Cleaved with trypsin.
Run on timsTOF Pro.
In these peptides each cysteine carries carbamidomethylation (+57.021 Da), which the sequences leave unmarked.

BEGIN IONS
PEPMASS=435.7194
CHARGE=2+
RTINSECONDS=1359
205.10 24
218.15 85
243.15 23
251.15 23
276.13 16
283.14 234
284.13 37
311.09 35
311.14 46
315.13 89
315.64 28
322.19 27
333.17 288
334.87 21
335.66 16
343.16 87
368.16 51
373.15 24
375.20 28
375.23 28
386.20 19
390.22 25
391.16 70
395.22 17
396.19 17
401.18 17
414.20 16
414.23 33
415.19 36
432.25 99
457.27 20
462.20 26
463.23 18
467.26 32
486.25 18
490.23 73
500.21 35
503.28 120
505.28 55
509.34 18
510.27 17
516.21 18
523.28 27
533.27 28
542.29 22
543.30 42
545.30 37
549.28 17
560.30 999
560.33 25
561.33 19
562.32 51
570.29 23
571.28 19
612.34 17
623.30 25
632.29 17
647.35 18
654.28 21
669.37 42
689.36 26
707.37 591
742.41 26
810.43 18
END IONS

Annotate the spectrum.
218.15 -> y2, 333.17 -> y3, 432.25 -> y4, 503.28 -> y5, 560.30 -> y6, 707.37 -> y7, 311.14 -> b2, 368.16 -> b3, 414.23 -> y4-H2O, 486.25 -> y5-NH3, 542.29 -> y6-H2O, 689.36 -> y7-H2O, 283.14 -> a2, 205.10 -> int. FG, 276.13 -> int. FGA, 343.16 -> int. GAVD, 375.20 -> int. FGAV

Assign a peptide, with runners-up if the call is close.
YFGAVDAK
Confidence: confident
Close rivals: none found

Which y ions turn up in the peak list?
y2, y3, y4, y5, y6 and y7.

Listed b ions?
b2 and b3.